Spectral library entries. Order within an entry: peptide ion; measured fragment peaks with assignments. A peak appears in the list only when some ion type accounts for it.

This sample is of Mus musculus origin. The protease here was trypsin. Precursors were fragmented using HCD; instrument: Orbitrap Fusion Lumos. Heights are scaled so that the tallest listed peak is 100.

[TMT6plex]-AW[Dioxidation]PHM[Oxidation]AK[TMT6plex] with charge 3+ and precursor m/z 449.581
[519.276,100] b2
[530.350,74] y3-CH4SO
[447.313,45] y2
[230.170,30] whole tag
[491.282,29] a2
[376.276,27] y1
[377.198,13] b4++
[301.207,11] b1
[273.212,9] a1
[428.249,7] precursor-CH4SO+++
[667.409,7] y4-CH4SO
[753.388,6] b4
[725.393,5] a4
[764.462,5] y5-CH4SO
[616.329,4] b3
[594.348,4] y3
Reliability: fairly high, 90%

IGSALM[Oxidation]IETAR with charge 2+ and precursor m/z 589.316
[1000.543,100] y10-CH4SO
[672.368,84] y6-CH4SO
[785.452,55] y7-CH4SO
[736.366,34] y6
[943.522,32] y9-CH4SO
[476.246,31] y4
[347.204,23] y3
[856.488,22] y8-CH4SO
[1064.541,21] y10
[175.119,19] y1
[171.113,19] b2
[240.134,18] b3-H2O
[849.451,16] y7
[198.087,15] GSA-H2O internal
[311.171,12] b4-H2O
[258.144,10] b3
[301.187,8] a4
[330.177,7] y3-NH3
[1007.519,7] y9
[393.229,7] y7-CH4SO++
[246.156,7] y2
[143.118,6] a2
[329.182,6] b4
[158.092,5] y1-NH3
[920.487,5] y8
[254.150,5] SAL-H2O internal
[272.160,5] SAL internal
[216.098,4] GSA internal
[1046.532,4] y10-H2O
[229.129,3] y2-NH3
[525.304,3] b6-CH4SO
[459.221,3] y4-NH3
[458.235,3] y4-H2O
[571.320,3] y5-H2O
[419.195,3] SALM[Oxidation] internal
[425.229,3] y7++
[326.171,3] IET-H2O internal
[336.687,3] y6-CH4SO++
[368.687,2] y6++
[344.181,2] IET internal
Reliability: high, 99%

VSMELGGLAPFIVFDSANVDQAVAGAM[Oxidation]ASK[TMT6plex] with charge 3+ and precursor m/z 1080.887
[816.478,100] y7-CH4SO
[745.441,97] y6-CH4SO
[880.477,57] y7
[809.439,56] y6
[463.308,43] y2
[534.345,41] y3
[915.546,40] y8-CH4SO
[376.276,37] y1
[1229.670,35] y11-CH4SO
[979.545,33] y8
[230.170,31] whole tag
[617.382,27] y4-CH4SO
[358.213,27] PFI internal
[986.583,22] y9-CH4SO
[688.420,20] y5-CH4SO
[457.281,18] PFIV internal
[1293.667,17] y11
[858.439,16] b9
[681.381,14] y4
[1050.582,13] y9
[1114.642,13] y10-CH4SO
[719.377,12] PFIVFD internal
[348.123,12] SME internal
[752.417,11] y5
[300.138,11] b3-H2O
[120.081,11] immonium F
[299.172,10] QAV internal
[461.207,9] SMEL internal
[228.134,9] LGG internal
[1215.643,8] b12
[674.319,7] b7
[840.429,7] b9-H2O
[656.305,7] b7-H2O
[374.174,7] MEL internal
[1328.745,6] y12-CH4SO
[759.413,6] a8
[200.103,6] AGA internal
[1600.850,6] y15-CH4SO
[787.404,5] b8
[447.190,5] b4
[1161.606,5] y10-NH3
[769.392,5] b8-H2O
[1715.867,5] y16-CH4SO
[1102.562,5] b11
[1178.641,5] y10
[315.130,5] DQA internal
[316.165,5] APF internal
[429.250,4] LAPF internal
[599.280,4] b6-H2O
Reliability: high, 99%